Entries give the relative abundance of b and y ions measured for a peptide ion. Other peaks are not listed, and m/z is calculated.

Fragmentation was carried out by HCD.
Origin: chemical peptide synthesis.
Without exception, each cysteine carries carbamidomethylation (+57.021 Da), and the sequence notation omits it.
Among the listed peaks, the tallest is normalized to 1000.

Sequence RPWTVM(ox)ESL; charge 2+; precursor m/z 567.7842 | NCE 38
mz[132.102]=360 "y1"
mz[219.134]=350 "y2"
mz[254.161]=180 "b2"
mz[394.200]=60 "b6++"
mz[440.240]=90 "b3"
mz[495.212]=30 "y4"
mz[541.288]=370 "b4"
mz[640.357]=1000 "b5"
mz[787.392]=350 "b6"
mz[916.435]=210 "b7"
mz[1003.467]=80 "b8"

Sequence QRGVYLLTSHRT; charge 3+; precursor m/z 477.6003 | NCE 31
mz[120.066]=90 "y1"
mz[207.116]=60 "y3++"
mz[250.632]=100 "y4++"
mz[276.167]=50 "y2"
mz[285.167]=20 "b2"
mz[301.156]=80 "y5++"
mz[302.664]=40 "b5++"
mz[357.698]=30 "y6++"
mz[413.226]=110 "y3"
mz[441.257]=280 "b4"
mz[500.258]=510 "y4"
mz[601.305]=1000 "y5"
mz[604.320]=790 "b5"
mz[714.389]=390 "y6"
mz[717.404]=760 "b6"
mz[827.473]=50 "y7"
mz[830.488]=160 "b7"

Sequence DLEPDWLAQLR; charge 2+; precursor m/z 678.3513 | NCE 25
mz[175.119]=30 "y1"
mz[229.118]=540 "b2"
mz[288.203]=50 "y2"
mz[358.161]=220 "b3"
mz[416.262]=70 "y3"
mz[487.299]=230 "y4"
mz[499.775]=1000 "y8++"
mz[564.296]=60 "y9++"
mz[600.383]=140 "y5"
mz[756.320]=20 "b6"
mz[786.462]=100 "y6"
mz[869.404]=20 "b7"
mz[901.489]=50 "y7"
mz[998.542]=840 "y8"
mz[1127.584]=60 "y9"

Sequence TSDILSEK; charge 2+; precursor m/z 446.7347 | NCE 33
mz[147.113]=400 "y1"
mz[189.087]=380 "b2"
mz[276.155]=240 "y2"
mz[304.114]=260 "b3"
mz[363.187]=1000 "y3"
mz[417.198]=30 "b4"
mz[476.271]=770 "y4"
mz[589.356]=480 "y5"
mz[704.383]=840 "y6"
mz[791.415]=650 "y7"

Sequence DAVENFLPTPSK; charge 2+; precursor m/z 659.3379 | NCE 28
mz[147.113]=40 "y1"
mz[187.071]=520 "b2"
mz[234.145]=40 "y2"
mz[286.140]=320 "b3"
mz[331.198]=680 "y3"
mz[415.182]=90 "b4"
mz[432.245]=80 "y4"
mz[529.298]=1000 "y5"
mz[566.306]=30 "y10++"
mz[642.382]=430 "y6"
mz[676.294]=200 "b6"
mz[789.451]=240 "y7"
mz[903.493]=540 "y8"
mz[987.478]=10 "b9"
mz[1032.536]=730 "y9"
mz[1131.604]=100 "y10"

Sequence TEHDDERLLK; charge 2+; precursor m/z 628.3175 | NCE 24
mz[147.113]=80 "y1"
mz[231.098]=40 "b2"
mz[260.197]=20 "y2"
mz[368.156]=100 "b3"
mz[373.281]=20 "y3"
mz[483.183]=60 "b4"
mz[498.723]=60 "b8++"
mz[513.272]=1000 "y8++"
mz[529.382]=40 "y4"
mz[555.265]=270 "b9++"
mz[577.794]=90 "y9++"
mz[598.210]=110 "b5"
mz[658.425]=120 "y5"
mz[727.253]=40 "b6"
mz[773.452]=90 "y6"
mz[888.479]=150 "y7"
mz[996.438]=30 "b8"
mz[1025.537]=80 "y8"
mz[1109.522]=100 "b9"

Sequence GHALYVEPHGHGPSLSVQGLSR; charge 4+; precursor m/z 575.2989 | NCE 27
mz[175.119]=30 "y1"
mz[195.088]=220 "b2"
mz[262.151]=80 "y2"
mz[266.125]=140 "b3"
mz[280.661]=120 "y5++"
mz[330.195]=80 "y6++"
mz[373.711]=30 "y7++"
mz[375.235]=60 "y3"
mz[379.209]=70 "b4"
mz[419.204]=10 "b12+++"
mz[430.253]=10 "y8++"
mz[432.257]=810 "y4"
mz[480.565]=140 "b14+++"
mz[502.751]=20 "b9++"
mz[510.271]=90 "y15+++"
mz[518.260]=70 "b15+++"
mz[542.272]=160 "b5"
mz[547.271]=350 "b16+++"
mz[560.315]=1000 "y5"
mz[580.294]=50 "b17+++"
mz[586.308]=60 "y17+++"
mz[599.791]=40 "b11++"
mz[622.980]=110 "b18+++"
mz[628.302]=80 "b12++"
mz[640.662]=10 "y18+++"
mz[641.341]=110 "b6"
mz[641.987]=30 "b19+++"
mz[647.847]=10 "y13++"
mz[659.383]=200 "y6"
mz[678.357]=10 "y19+++"
mz[702.036]=30 "y20+++"
mz[716.376]=20 "y14++"
mz[720.344]=110 "b14++"
mz[746.416]=250 "y7"
mz[764.903]=110 "y15++"
mz[770.383]=110 "b7"
mz[776.886]=110 "b15++"
mz[820.402]=250 "b16++"
mz[829.424]=20 "y16++"
mz[859.500]=20 "y8"
mz[869.937]=70 "b17++"
mz[878.958]=30 "y17++"
mz[946.532]=20 "y9"
mz[960.490]=10 "y18++"
mz[1061.516]=10 "b10"

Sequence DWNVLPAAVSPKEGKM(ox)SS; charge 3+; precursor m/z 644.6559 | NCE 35
mz[106.050]=56 "y1"
mz[193.082]=42 "y2"
mz[302.114]=1000 "b2"
mz[340.117]=83 "y3"
mz[416.156]=625 "b3"
mz[440.216]=28 "y8++"
mz[483.732]=28 "y9++"
mz[515.225]=167 "b4"
mz[525.234]=56 "y5"
mz[533.266]=28 "y10++"
mz[568.784]=97 "y11++"
mz[604.303]=83 "y12++"
mz[628.309]=28 "b5"
mz[652.829]=819 "y13++"
mz[654.276]=28 "y6"
mz[709.371]=250 "y14++"
mz[758.906]=28 "y15++"
mz[782.371]=28 "y7"
mz[815.927]=14 "y16++"
mz[879.424]=181 "y8"
mz[966.456]=208 "y9"
mz[1065.525]=69 "y10"
mz[1136.562]=56 "y11"
mz[1207.599]=28 "y12"
mz[1304.651]=14 "y13"

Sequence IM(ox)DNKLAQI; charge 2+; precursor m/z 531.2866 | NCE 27
mz[132.102]=280 "y1"
mz[260.160]=500 "y2"
mz[261.127]=390 "b2"
mz[331.198]=80 "y3"
mz[366.191]=30 "b6++"
mz[376.154]=120 "b3"
mz[401.710]=190 "b7++"
mz[444.282]=30 "y4"
mz[465.739]=510 "b8++"
mz[474.745]=230 "y8++"
mz[490.197]=80 "b4"
mz[572.377]=60 "y5"
mz[618.292]=190 "b5"
mz[686.420]=130 "y6"
mz[731.376]=290 "b6"
mz[801.446]=1000 "y7"
mz[802.413]=860 "b7"
mz[930.471]=360 "b8"
mz[948.482]=600 "y8"

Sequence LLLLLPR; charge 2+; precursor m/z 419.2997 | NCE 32
mz[175.119]=160 "y1"
mz[227.175]=480 "b2"
mz[272.172]=170 "y2"
mz[340.259]=60 "b3"
mz[385.256]=250 "y3"
mz[498.340]=540 "y4"
mz[611.424]=1000 "y5"
mz[724.508]=160 "y6"

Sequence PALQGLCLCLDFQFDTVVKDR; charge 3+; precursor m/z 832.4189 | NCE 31
mz[169.097]=450 "b2"
mz[175.119]=150 "y1"
mz[282.181]=210 "b3"
mz[290.146]=110 "y2"
mz[359.216]=60 "y6++"
mz[410.240]=100 "b4"
mz[416.730]=50 "y7++"
mz[418.241]=140 "y3"
mz[467.261]=80 "b5"
mz[490.264]=90 "y8++"
mz[517.309]=620 "y4"
mz[580.345]=160 "b6"
mz[616.378]=80 "y5"
mz[627.828]=80 "y10++"
mz[685.341]=60 "y11++"
mz[717.425]=260 "y6"
mz[740.376]=100 "b7"
mz[821.898]=60 "y13++"
mz[832.452]=1000 "y7"
mz[853.460]=150 "b8"
mz[878.440]=60 "y14++"
mz[958.456]=100 "y15++"
mz[979.521]=490 "y8"
mz[1013.491]=60 "b9"
mz[1043.508]=230 "y17++"
mz[1107.579]=270 "y9"
mz[1164.080]=60 "y19++"
mz[1199.598]=50 "y20++"
mz[1241.602]=150 "b11"
mz[1254.648]=140 "y10"
mz[1369.675]=200 "y11"
mz[1388.670]=40 "b12"
mz[1482.759]=80 "y12"

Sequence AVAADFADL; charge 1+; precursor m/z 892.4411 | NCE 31
mz[132.102]=40 "y1"
mz[171.113]=660 "b2"
mz[242.150]=1000 "b3"
mz[247.129]=230 "y2"
mz[313.187]=300 "b4"
mz[428.214]=540 "b5"
mz[465.234]=70 "y4"
mz[575.282]=370 "b6"
mz[646.320]=120 "b7"
mz[722.336]=70 "y7"
mz[761.346]=110 "b8"

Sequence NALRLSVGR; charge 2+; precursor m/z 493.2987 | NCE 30
mz[175.119]=700 "y1"
mz[186.087]=630 "b2"
mz[232.140]=90 "y2"
mz[299.171]=270 "b3"
mz[331.209]=80 "y3"
mz[344.217]=60 "y6++"
mz[400.759]=60 "y7++"
mz[418.241]=470 "y4"
mz[436.277]=160 "y8++"
mz[455.272]=270 "b4"
mz[531.325]=1000 "y5"
mz[655.389]=180 "b6"
mz[754.457]=370 "b7"
mz[811.478]=650 "b8"

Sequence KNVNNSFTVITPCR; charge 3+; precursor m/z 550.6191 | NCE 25
mz[175.119]=40 "y1"
mz[216.605]=90 "y3++"
mz[267.129]=90 "y4++"
mz[323.671]=70 "y5++"
mz[329.169]=90 "b6++"
mz[335.150]=20 "y2"
mz[342.214]=20 "b3"
mz[373.205]=40 "y6++"
mz[402.704]=20 "b7++"
mz[423.729]=20 "y7++"
mz[432.202]=650 "y3"
mz[453.227]=210 "b8++"
mz[456.257]=10 "b4"
mz[502.762]=70 "b9++"
mz[533.250]=940 "y4"
mz[559.304]=40 "b10++"
mz[570.299]=60 "b5"
mz[609.828]=90 "b11++"
mz[646.334]=1000 "y5"
mz[657.331]=170 "b6"
mz[745.403]=250 "y6"
mz[804.400]=150 "b7"
mz[846.450]=250 "y7"
mz[905.448]=240 "b8"
mz[993.519]=20 "y8"
mz[1004.516]=270 "b9"
mz[1117.600]=30 "b10"